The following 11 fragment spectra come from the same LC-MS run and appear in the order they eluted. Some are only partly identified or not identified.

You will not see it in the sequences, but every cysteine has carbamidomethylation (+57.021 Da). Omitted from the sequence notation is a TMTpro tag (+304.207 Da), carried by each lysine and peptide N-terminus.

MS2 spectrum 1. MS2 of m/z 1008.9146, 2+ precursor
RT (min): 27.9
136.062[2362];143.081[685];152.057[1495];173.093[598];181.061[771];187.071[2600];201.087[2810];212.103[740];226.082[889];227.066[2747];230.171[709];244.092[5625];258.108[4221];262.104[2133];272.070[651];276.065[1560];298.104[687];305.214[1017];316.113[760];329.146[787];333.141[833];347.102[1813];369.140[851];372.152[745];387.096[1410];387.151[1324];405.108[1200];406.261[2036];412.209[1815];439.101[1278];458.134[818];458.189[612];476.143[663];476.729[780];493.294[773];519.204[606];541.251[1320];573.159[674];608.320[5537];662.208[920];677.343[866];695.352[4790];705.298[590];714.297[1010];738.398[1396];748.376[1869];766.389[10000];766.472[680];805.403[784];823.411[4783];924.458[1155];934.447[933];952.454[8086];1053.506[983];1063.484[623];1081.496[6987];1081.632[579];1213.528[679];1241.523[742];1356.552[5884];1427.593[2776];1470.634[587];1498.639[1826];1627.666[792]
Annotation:
262.104  y2 +EN
333.141  y3 +A
519.204  y5 +EG
406.261  b1 +T
493.294  b2 +S
608.320  b3 +D
695.352  b4 +S
766.389  b5 +A
823.411  b6 +G
952.454  b7 +E
1081.496  b8 +E
1241.523  b9 +C
1356.552  b10 +D
1427.593  b11 +A
1498.639  b12 +A
1627.666  b13 +E
244.092  y2-H2O
316.113  y3-NH3
372.152  y4-H2O
677.343  b4-H2O
748.376  b5-H2O
805.403  b6-H2O
934.447  b7-H2O
1063.484  b8-H2O
738.398  a5
924.458  a7
1053.506  a8
1213.528  a9
1470.634  a12
143.081  internal-AA
173.093  internal-AE-CO
187.071  internal-GE
201.087  internal-AE
258.108  internal-AGE
276.065  internal-CD
329.146  internal-AAEG
347.102  internal-CDA
387.096  internal-ECD-H2O
387.151  internal-AGEE
405.108  internal-ECD
476.143  internal-GEEC
305.214  cleaved tag
Assignment: TSDSAGEECDAAEGAEN, near certain, 99%
Backbone bonds with an ion: 15 of 16 | Source protein: 14-3-3 protein theta (YWHAQ, P27348) | Peptide ends: one end was not made by the enzyme

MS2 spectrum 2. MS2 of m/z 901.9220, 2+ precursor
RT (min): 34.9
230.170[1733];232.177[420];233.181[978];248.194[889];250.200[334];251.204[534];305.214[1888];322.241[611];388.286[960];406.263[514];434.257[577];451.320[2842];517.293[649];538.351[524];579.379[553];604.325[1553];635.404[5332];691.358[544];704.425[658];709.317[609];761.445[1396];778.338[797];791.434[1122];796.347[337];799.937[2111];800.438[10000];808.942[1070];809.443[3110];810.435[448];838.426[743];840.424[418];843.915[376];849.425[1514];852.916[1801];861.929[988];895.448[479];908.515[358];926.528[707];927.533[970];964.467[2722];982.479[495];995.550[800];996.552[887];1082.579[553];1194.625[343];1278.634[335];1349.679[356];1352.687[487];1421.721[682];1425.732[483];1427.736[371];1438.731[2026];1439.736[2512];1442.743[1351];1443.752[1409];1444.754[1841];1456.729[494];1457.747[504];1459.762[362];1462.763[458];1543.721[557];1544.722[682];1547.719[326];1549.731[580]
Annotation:
451.320  y1 +K
579.379  y2 +Q
926.528  y5 +PSY
434.257  b1 +E
709.317  b3 +CD
908.515  y5-H2O
995.550  y6-H3PO4
778.338  b4-H3PO4
406.263  a1
305.214  cleaved tag
927.533  y5 isotope
996.552  y6-H3PO4 isotope
Assignment: ECDS(ph)PSYQK isolated at M+1, likely, 75%; ECDSPS(ph)YQK isolated at M+1, long shot, 5%

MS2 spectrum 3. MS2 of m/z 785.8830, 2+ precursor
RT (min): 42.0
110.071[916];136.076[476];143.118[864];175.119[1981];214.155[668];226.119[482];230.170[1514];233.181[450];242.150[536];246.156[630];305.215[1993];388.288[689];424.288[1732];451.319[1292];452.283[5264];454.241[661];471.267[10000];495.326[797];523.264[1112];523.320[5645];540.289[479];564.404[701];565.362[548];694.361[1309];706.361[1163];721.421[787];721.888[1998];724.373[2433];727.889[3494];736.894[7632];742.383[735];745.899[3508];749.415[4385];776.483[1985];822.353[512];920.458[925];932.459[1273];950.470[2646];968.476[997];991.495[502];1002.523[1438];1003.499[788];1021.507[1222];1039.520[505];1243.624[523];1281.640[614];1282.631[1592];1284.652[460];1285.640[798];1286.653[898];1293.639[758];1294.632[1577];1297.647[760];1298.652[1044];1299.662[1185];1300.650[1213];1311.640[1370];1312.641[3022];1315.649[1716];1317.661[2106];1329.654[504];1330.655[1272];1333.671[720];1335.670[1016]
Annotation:
175.119  y1 +R
246.156  y2 +A
471.267  y5 +PGA
822.353  y8 +PSS(ph)
452.283  b1 +F
523.320  b2 +A
749.415  b4 +PE
454.241  y5-NH3
540.289  y6-H3PO4
724.373  y8-H3PO4
950.470  y10-H3PO4
1021.507  y11-H3PO4
1002.523  b7-H3PO4
424.288  a1
495.326  a2
721.421  a4
736.894  p-H3PO4 2+
226.119  internal-PGA
305.215  cleaved tag
Assignment: FAPEPSS(ph)PGAAR, near certain, 98%
Backbone bonds with an ion: 6 of 11 | Source protein: GTP-binding protein 1 (GTPBP1, O00178) | Peptide ends: one end was not made by the enzyme

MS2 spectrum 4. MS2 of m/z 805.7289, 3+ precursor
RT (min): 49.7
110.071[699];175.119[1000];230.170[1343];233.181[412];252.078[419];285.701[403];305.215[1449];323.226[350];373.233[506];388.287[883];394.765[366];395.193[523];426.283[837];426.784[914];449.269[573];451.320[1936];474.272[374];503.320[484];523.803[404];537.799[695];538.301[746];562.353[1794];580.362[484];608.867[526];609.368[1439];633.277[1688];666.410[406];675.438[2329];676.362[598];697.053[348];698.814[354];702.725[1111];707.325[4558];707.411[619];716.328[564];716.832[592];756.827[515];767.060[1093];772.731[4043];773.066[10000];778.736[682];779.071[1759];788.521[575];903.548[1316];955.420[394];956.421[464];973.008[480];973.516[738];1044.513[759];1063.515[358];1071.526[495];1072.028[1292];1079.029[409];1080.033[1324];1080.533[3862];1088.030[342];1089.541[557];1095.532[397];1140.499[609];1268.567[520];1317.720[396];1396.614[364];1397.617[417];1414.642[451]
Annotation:
175.119  y1 +R
633.277  y5
395.193  y6 2+ +R
449.269  b2 +GS
562.353  b3 +L
675.438  b4 +L
788.521  b5 +L
903.548  b6 +D
1063.515  b20 2+
707.325  y16-H3PO4 2+
772.731  p-H3PO4 3+
305.215  cleaved tag
773.066  p-H3PO4 3+ isotope
Assignment: GSLLLDGAGAGGAGGS(ph)RPCSNR isolated at M+1, very likely, 90%
Backbone bonds with an ion: 9 of 21 | Source protein: LIM domain-containing protein ajuba (AJUBA, Q96IF1)

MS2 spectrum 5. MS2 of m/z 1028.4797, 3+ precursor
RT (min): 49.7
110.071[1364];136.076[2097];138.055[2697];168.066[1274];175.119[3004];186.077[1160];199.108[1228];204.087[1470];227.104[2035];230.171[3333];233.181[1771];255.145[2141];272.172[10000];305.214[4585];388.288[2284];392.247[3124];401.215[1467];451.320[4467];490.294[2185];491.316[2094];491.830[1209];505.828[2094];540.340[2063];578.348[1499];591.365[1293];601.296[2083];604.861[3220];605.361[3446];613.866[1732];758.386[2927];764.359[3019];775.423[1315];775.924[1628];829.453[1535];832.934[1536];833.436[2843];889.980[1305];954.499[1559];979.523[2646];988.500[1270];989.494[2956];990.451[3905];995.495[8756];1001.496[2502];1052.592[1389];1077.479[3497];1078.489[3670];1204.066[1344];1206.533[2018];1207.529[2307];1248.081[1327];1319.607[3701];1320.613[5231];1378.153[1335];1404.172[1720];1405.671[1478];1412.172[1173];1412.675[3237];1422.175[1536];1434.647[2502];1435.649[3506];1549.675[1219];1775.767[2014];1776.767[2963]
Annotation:
175.119  y1 +R
272.172  y2 +P
401.215  y3 +E
601.296  y5 +AE
764.359  y6 +Y
990.451  y8 +PE
1077.479  y9 +S
1206.533  y10 +E
1319.607  y11 +I
1434.647  y12 +D
1549.675  y13 +D
1775.767  y15 +PE
392.247  b1 +S
491.316  b2 +V
578.348  b3 +S
505.828  b4 2+ +K
255.145  y2-NH3
540.340  b5-H3PO4 2+
604.861  b6-H3PO4 2+
758.386  b8-NH3 2+
775.423  b9-H3PO4 2+
832.934  b10-H3PO4 2+
199.108  internal-EP-CO
227.104  internal-EP
136.076  imm. Y
305.214  cleaved tag
605.361  b6-H3PO4 2+ isotope
775.924  b9-H3PO4 2+ isotope
833.436  b10-H3PO4 2+ isotope
1078.489  y9 isotope
1207.529  y10 isotope
1320.613  y11 isotope
1435.649  y12 isotope
1776.767  y15 isotope
Assignment: SVSKS(ph)EPEDDIESPEYAEEPR isolated at M+2, very likely, 90%
Backbone bonds with an ion: 16 of 20 | Source protein: NHS-like protein 2 (NHSL2, Q5HYW2)

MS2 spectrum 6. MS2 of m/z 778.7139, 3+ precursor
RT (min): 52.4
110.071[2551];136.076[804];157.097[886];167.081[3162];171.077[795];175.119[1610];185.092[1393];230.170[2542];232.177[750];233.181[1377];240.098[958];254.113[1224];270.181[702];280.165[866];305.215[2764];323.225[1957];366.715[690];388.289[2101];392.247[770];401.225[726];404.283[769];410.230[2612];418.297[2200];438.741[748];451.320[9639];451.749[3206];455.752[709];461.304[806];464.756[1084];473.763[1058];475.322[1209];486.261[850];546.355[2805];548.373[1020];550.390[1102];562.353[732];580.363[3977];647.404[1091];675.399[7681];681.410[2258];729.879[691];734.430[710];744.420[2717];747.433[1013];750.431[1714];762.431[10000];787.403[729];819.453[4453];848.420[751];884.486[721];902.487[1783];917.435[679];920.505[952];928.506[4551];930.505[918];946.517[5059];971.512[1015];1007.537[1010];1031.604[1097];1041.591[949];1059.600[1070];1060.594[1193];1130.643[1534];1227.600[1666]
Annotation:
451.320  y1 +K
580.363  y2 +E
681.410  y3 +T
418.297  b1 +L
475.322  b2 +G
546.355  b3 +A
675.399  b4 +E
762.431  b5 +S
946.517  b7 +PS
1059.600  b8 +I
1130.643  b9 +A
562.353  y2-H2O
750.431  y4-H3PO4
917.435  y5-H3PO4
744.420  b5-H2O
928.506  b7-H2O
1041.591  b8-H2O
647.404  a4
1031.604  a8
157.097  internal-SP-CO
167.081  internal-SP-H2O
185.092  internal-SP
305.215  cleaved tag
Assignment: LGAESPSIASTS(ph)S(ph)TEK isolated at M+1, very likely, 85%; LGAESPSIAS(ph)TSS(ph)TEK isolated at M+1, long shot, 5%
Backbone bonds with an ion: 11 of 15 | Source protein: Plakophilin-4 (PKP4, Q99569)

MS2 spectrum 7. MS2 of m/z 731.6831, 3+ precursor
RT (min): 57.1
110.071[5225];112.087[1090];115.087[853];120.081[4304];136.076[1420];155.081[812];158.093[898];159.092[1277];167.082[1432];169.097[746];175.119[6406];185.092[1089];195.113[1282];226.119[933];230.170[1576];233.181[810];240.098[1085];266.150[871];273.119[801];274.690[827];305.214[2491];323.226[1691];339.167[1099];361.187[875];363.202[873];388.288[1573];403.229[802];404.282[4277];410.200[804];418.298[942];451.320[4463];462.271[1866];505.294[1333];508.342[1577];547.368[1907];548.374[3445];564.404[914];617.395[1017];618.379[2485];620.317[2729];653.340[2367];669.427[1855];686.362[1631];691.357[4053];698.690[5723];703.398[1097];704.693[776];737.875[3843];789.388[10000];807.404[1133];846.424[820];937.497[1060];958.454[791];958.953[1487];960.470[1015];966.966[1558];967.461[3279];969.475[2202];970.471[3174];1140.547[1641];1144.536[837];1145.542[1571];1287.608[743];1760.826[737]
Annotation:
175.119  y1 +R
403.229  y3 +LD
505.294  b2 +EA
620.317  b3 +D
691.357  b4 +A
937.497  b6 +VF
653.340  b9 2+ +PRD
158.093  y1-NH3
273.119  y2-NH3
789.388  y7-H3PO4
737.875  y13-H3PO4 2+
846.424  b13-H3PO4 2+
960.470  b15-H3PO4 2+
698.690  p-H3PO4 3+
112.087  imm. R-NH3
120.081  imm. F
136.076  imm. Y
305.214  cleaved tag
Assignment: EADAVFPRDPYGS(ph)LDR isolated at M+1, likely, 80%

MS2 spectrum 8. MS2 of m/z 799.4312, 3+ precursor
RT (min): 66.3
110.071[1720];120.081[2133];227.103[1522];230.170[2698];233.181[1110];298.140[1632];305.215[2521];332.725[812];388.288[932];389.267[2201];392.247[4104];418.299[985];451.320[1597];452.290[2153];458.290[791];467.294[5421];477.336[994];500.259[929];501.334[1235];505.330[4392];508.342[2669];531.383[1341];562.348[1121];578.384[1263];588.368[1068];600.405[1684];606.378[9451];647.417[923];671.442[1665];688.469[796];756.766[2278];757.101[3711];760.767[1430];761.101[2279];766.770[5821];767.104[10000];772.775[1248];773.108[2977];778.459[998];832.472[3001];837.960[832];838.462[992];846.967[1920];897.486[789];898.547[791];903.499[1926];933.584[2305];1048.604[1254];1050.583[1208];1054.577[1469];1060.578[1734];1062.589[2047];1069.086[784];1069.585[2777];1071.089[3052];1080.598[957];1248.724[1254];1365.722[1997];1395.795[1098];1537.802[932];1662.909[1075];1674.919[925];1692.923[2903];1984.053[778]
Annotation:
451.320  y1 +K
508.342  y2 +G
332.725  y3 2+ +R
389.267  y4 2+ +L
392.247  b1 +S
505.330  b2 +L
606.378  b3 +T
832.472  b5 +PE
1050.583  b7 +AF
1365.722  b10 +SLD
647.417  y3-NH3
933.584  y6-H3PO4
467.294  y6-H3PO4 2+
1048.604  y7-H3PO4
1248.724  y9-H3PO4
1395.795  y10-H3PO4
1692.923  y13-H3PO4
846.967  y13-H3PO4 2+
897.486  y14-H3PO4 2+
588.368  b3-H2O
477.336  a2
578.384  a3
766.770  p-H3PO4 3+
227.103  internal-PE
298.140  internal-PEA
120.081  imm. F
305.215  cleaved tag
767.104  p-H3PO4 3+ isotope
Assignment: SLTPEAFSLDSS(ph)LRGK, likely, 70%; SLTPEAFSLDS(ph)SLRGK, long shot, 25%
Source protein: Tyrosine-protein phosphatase non-receptor type 23 (PTPN23, Q9H3S7)

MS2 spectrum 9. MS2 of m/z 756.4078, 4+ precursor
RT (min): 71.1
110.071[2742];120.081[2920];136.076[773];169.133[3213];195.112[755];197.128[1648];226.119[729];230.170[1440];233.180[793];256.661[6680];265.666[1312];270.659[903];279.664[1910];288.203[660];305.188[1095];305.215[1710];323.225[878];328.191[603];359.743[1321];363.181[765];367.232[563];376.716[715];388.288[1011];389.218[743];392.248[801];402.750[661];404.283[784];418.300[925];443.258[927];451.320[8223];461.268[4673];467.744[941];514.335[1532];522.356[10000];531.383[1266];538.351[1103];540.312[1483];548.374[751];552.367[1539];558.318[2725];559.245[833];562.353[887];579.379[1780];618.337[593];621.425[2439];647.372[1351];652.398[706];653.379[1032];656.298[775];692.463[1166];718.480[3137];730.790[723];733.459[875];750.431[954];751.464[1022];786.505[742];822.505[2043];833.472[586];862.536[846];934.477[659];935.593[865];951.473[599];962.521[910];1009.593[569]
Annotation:
451.320  y1 +K
522.356  y2 +A
621.425  y3 +V
718.480  y4 +P
359.743  y4 2+
862.536  y6 +GS
1009.593  y7 +F
392.248  b1 +S
559.245  b2 +S(ph)
656.298  b3 +P
461.268  b2-H3PO4
169.133  internal-PV-CO
195.112  internal-PP
197.128  internal-PV
226.119  internal-PQ
389.218  internal-PPPP
110.071  imm. H
120.081  imm. F
305.215  cleaved tag
Assignment: SS(ph)PPPPQQFVVQHSLFGSPVAK, very likely, 90%
Backbone bonds with an ion: 9 of 21 | Source protein: Myocardin-related transcription factor B (MRTFB, Q9ULH7) | Peptide ends: one end was not made by the enzyme

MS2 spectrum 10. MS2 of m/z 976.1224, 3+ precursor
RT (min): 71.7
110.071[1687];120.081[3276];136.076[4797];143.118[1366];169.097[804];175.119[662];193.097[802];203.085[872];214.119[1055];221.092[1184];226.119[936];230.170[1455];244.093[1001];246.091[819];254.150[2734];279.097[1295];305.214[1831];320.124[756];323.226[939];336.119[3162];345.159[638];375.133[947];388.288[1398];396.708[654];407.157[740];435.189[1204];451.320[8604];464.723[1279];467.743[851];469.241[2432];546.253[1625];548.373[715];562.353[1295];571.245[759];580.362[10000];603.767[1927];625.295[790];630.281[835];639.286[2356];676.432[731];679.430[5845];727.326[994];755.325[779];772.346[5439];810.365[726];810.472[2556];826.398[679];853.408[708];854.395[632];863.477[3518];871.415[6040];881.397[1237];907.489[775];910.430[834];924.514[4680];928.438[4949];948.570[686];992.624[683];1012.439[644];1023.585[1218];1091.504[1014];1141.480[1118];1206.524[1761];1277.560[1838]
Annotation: -
Assignment: none found

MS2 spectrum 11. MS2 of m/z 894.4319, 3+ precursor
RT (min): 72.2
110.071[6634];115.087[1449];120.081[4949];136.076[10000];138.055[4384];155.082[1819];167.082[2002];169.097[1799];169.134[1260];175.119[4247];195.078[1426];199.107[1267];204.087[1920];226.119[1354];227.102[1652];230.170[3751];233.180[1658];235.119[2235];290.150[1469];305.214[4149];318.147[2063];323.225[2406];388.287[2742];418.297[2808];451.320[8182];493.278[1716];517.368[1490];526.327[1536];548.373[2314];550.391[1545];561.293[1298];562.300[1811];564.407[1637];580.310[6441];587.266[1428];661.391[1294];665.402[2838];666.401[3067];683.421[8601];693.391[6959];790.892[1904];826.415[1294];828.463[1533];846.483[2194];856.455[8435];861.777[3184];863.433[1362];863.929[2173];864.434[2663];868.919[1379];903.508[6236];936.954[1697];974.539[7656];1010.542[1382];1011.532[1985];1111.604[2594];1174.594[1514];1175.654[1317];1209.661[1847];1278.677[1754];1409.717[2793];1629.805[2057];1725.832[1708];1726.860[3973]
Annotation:
175.119  y1 +R
683.421  y7
846.483  y8 +Y
903.508  y9 +G
974.539  y10 +A
1111.604  y11 +H
493.278  b2 +GM
580.310  b3 +S
693.391  b4 +I
856.455  b5 +Y
1010.542  b7 +PG
666.401  y7-NH3
863.433  y17-H3PO4 2+
562.300  b3-H2O
665.402  a4
828.463  a5
155.082  internal-PG
169.097  internal-PA
226.119  internal-PAG
235.119  internal-PH
318.147  internal-YPG
110.071  imm. H
136.076  imm. Y
305.214  cleaved tag
863.929  y17-H3PO4 2+ isotope
864.434  y17-H3PO4 2+ 2nd isotope
Assignment: GMSIYPGYMS(ph)PHAGYPAGGLLR isolated at M+2, very likely, 95%
Backbone bonds with an ion: 11 of 21 | Source protein: Helicase ARIP4 (RAD54L2, Q9Y4B4)

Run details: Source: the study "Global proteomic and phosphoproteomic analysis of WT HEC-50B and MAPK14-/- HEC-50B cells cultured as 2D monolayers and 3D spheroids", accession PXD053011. Organism of origin: Homo sapiens. For digestion, trypsin was used. Which instrument and fragmentation? Orbitrap Exploris 480 and HCD.